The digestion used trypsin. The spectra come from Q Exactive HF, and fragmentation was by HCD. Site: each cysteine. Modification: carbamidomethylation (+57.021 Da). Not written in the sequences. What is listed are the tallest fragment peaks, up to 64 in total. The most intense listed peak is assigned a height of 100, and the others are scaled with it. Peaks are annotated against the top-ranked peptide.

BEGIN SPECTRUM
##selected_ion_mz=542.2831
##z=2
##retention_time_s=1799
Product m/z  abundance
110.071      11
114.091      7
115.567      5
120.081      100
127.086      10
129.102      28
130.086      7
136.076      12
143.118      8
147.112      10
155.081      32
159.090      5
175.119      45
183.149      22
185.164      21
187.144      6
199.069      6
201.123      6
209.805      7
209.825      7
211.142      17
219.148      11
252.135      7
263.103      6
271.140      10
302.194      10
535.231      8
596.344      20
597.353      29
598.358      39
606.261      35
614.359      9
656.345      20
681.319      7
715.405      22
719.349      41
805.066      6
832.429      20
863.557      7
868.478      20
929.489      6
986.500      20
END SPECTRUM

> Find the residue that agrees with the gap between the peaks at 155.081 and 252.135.
Gap of 97.054 observed, consistent with residue mass 97.053 for proline (P).

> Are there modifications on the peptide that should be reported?
No.

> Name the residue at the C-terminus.
R (arginine).

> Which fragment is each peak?
175.119  y(1)
535.231  y(4)
606.261  y(5)
719.349  y(6)
832.429  y(7)
929.489  y(8)
986.500  y(9)
155.081  b(2)
252.135  b(3)
127.086  a(2)

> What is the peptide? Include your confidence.
PGPLLAACER 99%

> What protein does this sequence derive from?
Peptidase M20 dimerisation domain-containing protein (PTTT1_LOCUS24389, A0A8J9X2R5), residues 181 to 190.